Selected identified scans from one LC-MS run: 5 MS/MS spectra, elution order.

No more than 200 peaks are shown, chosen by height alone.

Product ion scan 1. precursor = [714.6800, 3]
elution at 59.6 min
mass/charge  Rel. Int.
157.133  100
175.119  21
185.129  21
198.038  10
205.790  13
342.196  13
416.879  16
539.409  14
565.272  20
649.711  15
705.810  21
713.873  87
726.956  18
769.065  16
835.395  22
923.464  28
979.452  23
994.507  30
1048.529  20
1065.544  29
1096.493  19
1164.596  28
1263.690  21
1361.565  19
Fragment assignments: 157.13 a2; 185.13 b2; 835.40 y8-NH3; 923.46 y9; 979.45 y18²⁺; 994.51 y10; 1048.53 y11-NH3; 1065.54 y11; 1164.60 y12; 1263.69 y13
First choice: AIENQC(cam)YVVAAAQTGAHNPK, 90%
Explained intensity: 52%

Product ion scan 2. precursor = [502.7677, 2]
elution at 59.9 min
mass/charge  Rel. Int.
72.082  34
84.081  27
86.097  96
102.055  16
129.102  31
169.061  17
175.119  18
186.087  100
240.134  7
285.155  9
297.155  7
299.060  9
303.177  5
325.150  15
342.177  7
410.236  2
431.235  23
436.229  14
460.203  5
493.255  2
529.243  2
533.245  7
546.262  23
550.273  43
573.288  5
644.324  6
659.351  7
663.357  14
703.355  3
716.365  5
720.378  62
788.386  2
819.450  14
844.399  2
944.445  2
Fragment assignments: 72.08 Imm-V; 86.10 Imm-L/I; 169.06 b2-NH3; 175.12 y1; 186.09 b2; 285.16 b3; 325.15 b4-NH3; 342.18 b4; 436.23 y4; 533.25 y5-NH3; 550.27 y5; 663.36 y6; 703.36 y7-NH3; 720.38 y7; 819.45 y8
First choice: ANVGINGFGR, 99%
Explained intensity: 71%
Probable co-eluting peptide: KTDDLAAELDGAQR, charge 3, m/z 501.59; its peaks: 303.18 y2; 431.24 y4; 460.20 b4; 546.26 y5; 573.29 b5; 644.32 b6; 659.35 y6; 788.39 y7; 844.40 b8

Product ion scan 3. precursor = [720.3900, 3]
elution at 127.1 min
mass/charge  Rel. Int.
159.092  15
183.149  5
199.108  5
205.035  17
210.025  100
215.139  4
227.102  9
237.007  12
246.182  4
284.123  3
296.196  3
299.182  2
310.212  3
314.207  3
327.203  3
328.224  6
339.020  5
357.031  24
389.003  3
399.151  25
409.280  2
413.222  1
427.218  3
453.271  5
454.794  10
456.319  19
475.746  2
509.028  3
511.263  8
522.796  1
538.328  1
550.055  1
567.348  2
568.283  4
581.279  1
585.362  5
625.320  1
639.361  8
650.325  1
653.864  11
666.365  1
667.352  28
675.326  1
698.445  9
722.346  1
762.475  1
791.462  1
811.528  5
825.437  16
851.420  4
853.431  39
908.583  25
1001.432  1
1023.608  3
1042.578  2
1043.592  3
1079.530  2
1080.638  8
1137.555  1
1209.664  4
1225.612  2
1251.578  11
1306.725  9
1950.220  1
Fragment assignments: 159.09 Imm-W; 199.11 int(PE-CO); 227.10 int(PE); 246.18 y2; 284.12 int(PEG); 299.18 b3; 310.21 int(PIV); 399.15 int(PEGD); 427.22 b8²⁺; 453.27 int(PLLE); 454.79 y8²⁺; 456.32 y4; 475.75 b9²⁺; 511.26 b5; 567.35 y5-H2O; 568.28 b6; 585.36 y5; 639.36 a7; 650.33 b7-NH3; 653.86 y12²⁺; 667.35 b7; 698.45 y6; 722.35 b14-H2O²⁺; 811.53 y7; 825.44 a8; 853.43 b8; 908.58 y8; 1023.61 y9; 1079.53 b10; 1080.64 y10; 1209.66 y11; 1251.58 b12; 1306.73 y12
First choice: AARPDGVWPEGDPLLEPIVK, 99%
Explained intensity: 59%

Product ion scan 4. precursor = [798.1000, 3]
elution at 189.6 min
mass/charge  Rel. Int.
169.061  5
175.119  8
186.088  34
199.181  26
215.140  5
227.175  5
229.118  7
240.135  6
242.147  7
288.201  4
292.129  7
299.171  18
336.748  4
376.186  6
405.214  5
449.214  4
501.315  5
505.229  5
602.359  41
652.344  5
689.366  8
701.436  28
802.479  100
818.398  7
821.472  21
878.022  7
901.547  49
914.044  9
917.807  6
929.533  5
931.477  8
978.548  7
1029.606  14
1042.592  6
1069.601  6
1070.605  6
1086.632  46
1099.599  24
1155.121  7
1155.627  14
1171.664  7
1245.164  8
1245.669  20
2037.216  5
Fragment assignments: 169.06 b2-NH3; 175.12 y1; 186.09 b2; 229.12 int(VE); 288.20 y2; 292.13 int(QY); 299.17 b3; 376.19 int(IFD); 405.21 int(LQY); 501.32 y4; 505.23 int(EIFD); 602.36 y5; 689.37 b6; 701.44 y6; 802.48 y7; 818.40 b7; 901.55 y8; 931.48 b8; 1029.61 y9; 1069.60 y10-NH3; 1070.61 y10-NH3 M+1; 1086.63 y10
First choice: GQLQYVEIFDIGQVTVTNVLR, 99%
Explained intensity: 67%

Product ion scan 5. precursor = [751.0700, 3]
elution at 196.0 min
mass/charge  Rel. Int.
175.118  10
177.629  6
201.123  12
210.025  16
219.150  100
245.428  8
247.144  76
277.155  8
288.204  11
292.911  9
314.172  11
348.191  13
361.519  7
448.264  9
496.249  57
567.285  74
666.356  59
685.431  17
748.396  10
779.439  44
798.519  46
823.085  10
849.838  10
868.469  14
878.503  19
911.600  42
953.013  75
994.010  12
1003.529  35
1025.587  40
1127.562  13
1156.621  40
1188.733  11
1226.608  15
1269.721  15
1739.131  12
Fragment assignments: 175.12 y1; 201.12 int(VT); 219.15 a2; 247.14 b2; 348.19 b3; 496.25 y4; 567.29 y5; 666.36 y6; 779.44 y7; 868.47 y15²⁺; 878.50 y8; 994.01 y18-H2O²⁺; 1025.59 y9; 1156.62 y10; 1226.61 b11; 1269.72 y11
First choice: FVTPATIDHLMFVLVAGYTR, 99%
Explained intensity: 62%

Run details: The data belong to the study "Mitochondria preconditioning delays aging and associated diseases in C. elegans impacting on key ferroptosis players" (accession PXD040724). The sample was sourced from Caenorhabditis elegans. Recorded for this sample: material: whole worms; extract: tryptic digest of worm lysate. Proteins were digested with trypsin. Instrument | Q Exactive.